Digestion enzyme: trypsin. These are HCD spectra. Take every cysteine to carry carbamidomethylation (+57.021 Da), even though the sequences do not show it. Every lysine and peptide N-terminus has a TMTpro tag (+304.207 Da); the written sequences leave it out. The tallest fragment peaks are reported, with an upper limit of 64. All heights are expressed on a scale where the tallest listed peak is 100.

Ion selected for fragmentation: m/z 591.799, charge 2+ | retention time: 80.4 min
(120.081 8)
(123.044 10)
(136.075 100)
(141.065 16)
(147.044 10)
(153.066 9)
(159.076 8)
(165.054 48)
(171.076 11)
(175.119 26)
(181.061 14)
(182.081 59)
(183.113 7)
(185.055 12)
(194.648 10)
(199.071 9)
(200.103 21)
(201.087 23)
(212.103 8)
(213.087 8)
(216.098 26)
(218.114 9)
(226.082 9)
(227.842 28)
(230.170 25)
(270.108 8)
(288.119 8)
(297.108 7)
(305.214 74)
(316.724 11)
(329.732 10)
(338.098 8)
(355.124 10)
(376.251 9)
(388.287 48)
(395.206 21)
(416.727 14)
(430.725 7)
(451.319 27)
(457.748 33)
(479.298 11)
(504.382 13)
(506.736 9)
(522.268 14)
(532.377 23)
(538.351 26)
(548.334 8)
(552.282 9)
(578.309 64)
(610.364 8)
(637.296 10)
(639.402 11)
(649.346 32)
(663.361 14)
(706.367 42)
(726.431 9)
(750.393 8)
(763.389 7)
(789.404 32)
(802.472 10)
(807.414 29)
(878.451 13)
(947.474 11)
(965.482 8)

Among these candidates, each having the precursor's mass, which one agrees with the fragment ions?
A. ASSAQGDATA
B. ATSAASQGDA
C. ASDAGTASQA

C fits best. Matched b and y ions per candidate: 1 for A, 1 for B and 8 for C.

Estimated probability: 0.99
Explained peaks:
- whole tag, 305.214
- b3, 578.309
- b5, 706.367
- b6-H2O, 789.404
- b4, 649.346
- b6, 807.414
- y2-NH3, 201.087
- y2-H2O, 200.103
- b7, 878.451
- b8-H2O, 947.474
- b1, 376.251
- y2, 218.114
- b8, 965.482
- y3-NH3, 288.119